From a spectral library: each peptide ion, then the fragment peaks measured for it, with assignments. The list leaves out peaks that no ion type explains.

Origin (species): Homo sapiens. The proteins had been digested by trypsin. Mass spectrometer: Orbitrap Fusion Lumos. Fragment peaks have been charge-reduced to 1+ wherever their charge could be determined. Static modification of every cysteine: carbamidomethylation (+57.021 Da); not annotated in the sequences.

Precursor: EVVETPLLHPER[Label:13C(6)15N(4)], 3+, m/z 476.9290
185.13:8 "y1"|201.12:31 "a2"|211.11:4 "b2-H2O"|229.12:20 "b2"|310.18:4 "b3-H2O"|411.22:20 "y3"
461.29:4 "internal-PLLH"|548.28:28 "y4"|643.35:15 "y5-H2O"|661.36:49 "y5"|774.45:11 "y6"|871.50:100 "y7"
972.55:44 "y8"|1083.58:25 "y9-H2O"|1101.59:11 "y9"|1182.66:16 "y10-H2O"|1200.66:11 "y10"
Conf.: 99%

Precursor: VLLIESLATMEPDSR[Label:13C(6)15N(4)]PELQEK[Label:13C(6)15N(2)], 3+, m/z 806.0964
185.16:21 "a2"|213.16:38 "b2"|242.15:5 "internal-LQ"|326.24:28 "b3"|608.82:6 "y10++"|738.86:5 "y12++"
881.45:7 "y15++"|980.47:8 "y17-H2O++"|1004.55:9 "y8"|1216.62:36 "y10"|1345.66:6 "y11"|1577.76:49 "y13"
1648.80:49 "y14"|1848.91:67 "y16"|1977.96:100 "y17"|2091.04:55 "y18"|2204.12:50 "y19"
Conf.: 99%

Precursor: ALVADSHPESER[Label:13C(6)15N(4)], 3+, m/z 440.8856
110.07:7 "immonium H"|143.12:4 "internal-VA-CO"|157.13:52 "a2"|171.11:4 "internal-VA"|185.13:26 "b2"|197.10:2 "internal-SH-CO"
225.10:6 "internal-SH"|286.14:1 "internal-VAD"|314.15:3 "y5++"|322.11:1 "internal-DSH-H2O"|340.13:2 "internal-DSH"|373.67:2 "y6-H2O++"
382.68:8 "y6++"|401.20:4 "y3"|411.16:6 "internal-ADSH"|530.24:2 "y4"|627.30:100 "y5"|764.35:7 "y6"
851.39:24 "y7"|948.40:1 "y8-H2O"|966.41:35 "y8"|1019.45:11 "y9-H2O"|1037.45:78 "y9"|1118.51:6 "b11-H2O"
1136.52:80 "b11"|1249.60:3 "y11"|1320.64:3 "prec"
Conf.: 99%

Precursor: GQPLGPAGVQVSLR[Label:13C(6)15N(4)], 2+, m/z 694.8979
169.06:3 "b2-NH3"|186.09:7 "b2"|268.17:4 "internal-PLG"|283.14:3 "b3"|385.24:2 "y3"|453.24:4 "b5"
553.83:1 "y11++"|593.35:2 "y12-H2O++"|612.37:3 "y5"|711.44:1 "y6"|768.46:5 "y7"|936.55:32 "y9"
993.57:51 "y10"|1106.65:8 "y11"|1203.71:100 "y12"
Conf.: 99%